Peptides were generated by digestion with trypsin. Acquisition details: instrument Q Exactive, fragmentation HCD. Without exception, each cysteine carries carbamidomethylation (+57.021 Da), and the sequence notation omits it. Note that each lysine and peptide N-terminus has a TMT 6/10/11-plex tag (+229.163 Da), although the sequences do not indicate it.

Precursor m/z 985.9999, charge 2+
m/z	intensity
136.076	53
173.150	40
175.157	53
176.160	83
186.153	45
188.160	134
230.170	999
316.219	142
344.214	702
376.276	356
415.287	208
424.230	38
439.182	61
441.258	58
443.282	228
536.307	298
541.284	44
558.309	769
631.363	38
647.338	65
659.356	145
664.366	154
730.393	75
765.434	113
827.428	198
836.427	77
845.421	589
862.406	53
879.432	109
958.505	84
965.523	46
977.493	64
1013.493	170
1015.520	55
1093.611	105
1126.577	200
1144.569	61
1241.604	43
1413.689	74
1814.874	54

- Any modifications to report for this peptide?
  No, none.

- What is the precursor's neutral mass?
  Mass (neutral) 1969.985 Da, computed as (m/z − 1.00728) × 2.

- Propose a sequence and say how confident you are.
  NVDTADIGEYQCK
Confidence: 99%

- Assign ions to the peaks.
  376.28 (y1); 536.31 (y2); 664.37 (y3); 827.43 (y4); 1013.49 (y6); 1126.58 (y7); 1241.60 (y8); 1413.69 (y10); 344.21 (b1); 443.28 (b2); 558.31 (b3); 659.36 (b4); 730.39 (b5); 845.42 (b6); 958.51 (b7); 1015.52 (b8); 1144.57 (b9); 647.34 (y3-NH3); 541.28 (b3-NH3); 316.22 (a1); 415.29 (a2); 631.36 (a4); 977.49 (precursor-NH3^2+); 136.08 (imm Y); 230.17 (tag ion)